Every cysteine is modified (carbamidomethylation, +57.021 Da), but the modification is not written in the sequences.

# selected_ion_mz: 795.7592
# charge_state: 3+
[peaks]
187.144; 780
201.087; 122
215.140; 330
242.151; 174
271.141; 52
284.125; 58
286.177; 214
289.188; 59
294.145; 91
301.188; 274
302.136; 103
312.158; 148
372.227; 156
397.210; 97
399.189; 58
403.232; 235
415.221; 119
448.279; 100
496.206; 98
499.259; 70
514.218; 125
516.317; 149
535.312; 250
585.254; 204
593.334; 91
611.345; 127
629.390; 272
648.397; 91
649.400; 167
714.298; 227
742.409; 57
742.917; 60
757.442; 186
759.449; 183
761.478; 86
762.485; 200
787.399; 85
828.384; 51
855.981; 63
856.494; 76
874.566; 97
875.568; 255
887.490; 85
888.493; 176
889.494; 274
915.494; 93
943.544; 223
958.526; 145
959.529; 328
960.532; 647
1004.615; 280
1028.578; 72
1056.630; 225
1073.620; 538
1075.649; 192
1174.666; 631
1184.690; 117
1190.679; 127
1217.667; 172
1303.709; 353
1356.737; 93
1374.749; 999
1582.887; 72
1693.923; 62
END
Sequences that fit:
  NSTPQTLMTNIQLSVQPLLMR, probability 90%
Mods: none
Precursor mass error: +0.1 ppm
Share of listed intensity explained: 8%
Protein: Intermembrane lipid transfer protein VPS13 (VPS13, Q07878)
Residues: 1640-1660
Species: Saccharomyces cerevisiae
Order not shown by the fragments: N1-I11, S14-V15, P17-R21
Fragment matches: y(5) 629.390, y(6) 757.442, y(8) 943.544, y(9) 1056.630, y(10) 1184.690

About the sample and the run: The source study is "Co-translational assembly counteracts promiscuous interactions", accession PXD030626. The sample originates from Saccharomyces cerevisiae. Conditions of this sample: material: affinity pull-down eluate. The proteins underwent trypsin digestion. Tandem mass spectra were obtained on Orbitrap Fusion Lumos. Note that fragments of known charge are reported as if singly charged.